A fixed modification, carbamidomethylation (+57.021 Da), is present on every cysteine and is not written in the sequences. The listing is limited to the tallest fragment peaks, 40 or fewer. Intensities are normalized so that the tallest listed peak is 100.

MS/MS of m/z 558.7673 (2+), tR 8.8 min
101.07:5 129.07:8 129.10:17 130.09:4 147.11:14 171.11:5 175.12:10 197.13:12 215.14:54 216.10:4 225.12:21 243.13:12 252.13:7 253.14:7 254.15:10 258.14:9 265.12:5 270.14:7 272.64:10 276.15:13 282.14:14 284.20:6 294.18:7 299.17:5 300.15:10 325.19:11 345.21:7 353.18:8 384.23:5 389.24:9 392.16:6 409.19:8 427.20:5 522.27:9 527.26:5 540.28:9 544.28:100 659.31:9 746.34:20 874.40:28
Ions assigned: internal GA-CO (101.07), internal GA (129.07), internal LG (171.11), y1 (175.12), a2 (215.14), internal GAS (216.10), b2-H2O (225.12), b2 (243.13), y5^2 (272.64), b3-H2O (282.14), b3 (300.15), b4-H2O (353.18), y8^2 (409.19), y5-NH3 (527.26), y5 (544.28), y6 (659.31), y7 (746.34), y9 (874.40)
First choice: ELGASDPSANR
Match confidence: 99%
Matched intensity: 64%
Order not shown by the fragments: E1-L2, P7-N10

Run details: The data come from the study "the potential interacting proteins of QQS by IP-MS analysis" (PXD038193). Source species: Arabidopsis thaliana. Sample conditions: material: anthers; time: flower stage 12-15; genotype: QQS overexpression (35S:QQS-Flag); extract: anti-FLAG immunoprecipitation. The proteins were cleaved with trypsin. MS2 spectra: HCD, acquired on LTQ.